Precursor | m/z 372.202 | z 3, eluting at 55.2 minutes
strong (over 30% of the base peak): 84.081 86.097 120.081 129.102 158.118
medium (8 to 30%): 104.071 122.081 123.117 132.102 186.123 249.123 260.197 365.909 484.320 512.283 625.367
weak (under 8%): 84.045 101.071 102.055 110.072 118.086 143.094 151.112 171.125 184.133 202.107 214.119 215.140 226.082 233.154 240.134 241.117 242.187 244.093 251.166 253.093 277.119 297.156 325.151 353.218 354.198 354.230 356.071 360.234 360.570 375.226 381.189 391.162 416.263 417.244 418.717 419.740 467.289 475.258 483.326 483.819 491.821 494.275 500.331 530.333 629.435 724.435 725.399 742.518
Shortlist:
1. FENVIHDKL - very high
Modifications: none
Molecular formula: C51H79N13O15
Matched intensity: 58%
Bonds covered: 7 of 8
Protein: Nuclear autoantigen Sp-100 (SP100, P23497)
Location: 144-152
Residues whose order the peaks leave open: F1-E2
Matched peaks: 84.045 is immonium E-H2O | 84.081 is immonium K-NH3 | 86.097 is immonium L/I | 102.055 is immonium E | 110.072 is immonium H | 120.081 is immonium F | 132.102 is y1 | 186.123 is internal NV-CO | 214.119 is internal NV | 226.082 is internal EN-H2O | 242.187 is y2-H2O | 244.093 is internal EN | 249.123 is a2 | 253.093 is internal HD | 260.197 is y2 | 277.119 is b2 | 375.226 is y3 | 381.189 is internal HDK | 391.162 is b3 | 419.740 is y7²⁺ | 475.258 is y8-H2O²⁺ | 494.275 is y4-H2O | 512.283 is y4 | 625.367 is y5 | 724.435 is y6

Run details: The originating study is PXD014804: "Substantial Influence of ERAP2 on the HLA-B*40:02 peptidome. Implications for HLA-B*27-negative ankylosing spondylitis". Source species: Homo sapiens. The sample: strain: HMy2.C1R transfected with HLA-B*40:02; material: B lymphoblastoid cells; extract: HLA class I-bound peptides (W6/32 immunoaffinity, acid elution). No digest: the peptides were measured without adding a protease. Instrument: Q Exactive, HCD.